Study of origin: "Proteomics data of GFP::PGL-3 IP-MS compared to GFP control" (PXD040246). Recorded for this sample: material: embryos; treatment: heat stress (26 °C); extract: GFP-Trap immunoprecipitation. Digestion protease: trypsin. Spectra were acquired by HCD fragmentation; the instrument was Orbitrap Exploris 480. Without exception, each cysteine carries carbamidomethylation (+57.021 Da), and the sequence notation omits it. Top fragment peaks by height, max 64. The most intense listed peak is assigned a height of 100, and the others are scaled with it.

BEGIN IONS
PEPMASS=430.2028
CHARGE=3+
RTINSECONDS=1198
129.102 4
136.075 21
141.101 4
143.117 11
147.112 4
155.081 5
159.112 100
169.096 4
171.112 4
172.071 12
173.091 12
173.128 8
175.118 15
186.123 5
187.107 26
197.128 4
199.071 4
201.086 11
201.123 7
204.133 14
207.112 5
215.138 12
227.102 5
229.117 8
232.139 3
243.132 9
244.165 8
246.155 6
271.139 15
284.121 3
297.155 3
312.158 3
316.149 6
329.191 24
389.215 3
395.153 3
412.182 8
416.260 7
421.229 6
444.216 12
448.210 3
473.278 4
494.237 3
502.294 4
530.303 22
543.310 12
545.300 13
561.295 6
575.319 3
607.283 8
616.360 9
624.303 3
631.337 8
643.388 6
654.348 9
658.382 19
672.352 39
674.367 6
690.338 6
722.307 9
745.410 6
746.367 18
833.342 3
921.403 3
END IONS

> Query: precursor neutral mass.
Multiplying (m/z − 1.00728) by 3 gives a neutral mass of 1287.587 Da.

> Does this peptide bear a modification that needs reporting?
Nope.

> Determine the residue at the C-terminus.
R = arginine.

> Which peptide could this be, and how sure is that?
NGVPAQDYDGPR
How sure: 99%

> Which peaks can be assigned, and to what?
immonium Y 136.075
b(2) 172.071
y(1) 175.118
b(3) 271.139
y(3) 329.191
y(4) 444.216
y(5) 607.283
y(6) 722.307
y(7)-NH3 833.342
y(8) 921.403

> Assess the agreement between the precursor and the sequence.
Computed m/z 430.2021, giving +1.7 ppm error.

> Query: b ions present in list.
b2 and b3.

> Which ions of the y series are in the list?
y1, y3, y4, y5, y6 and y8.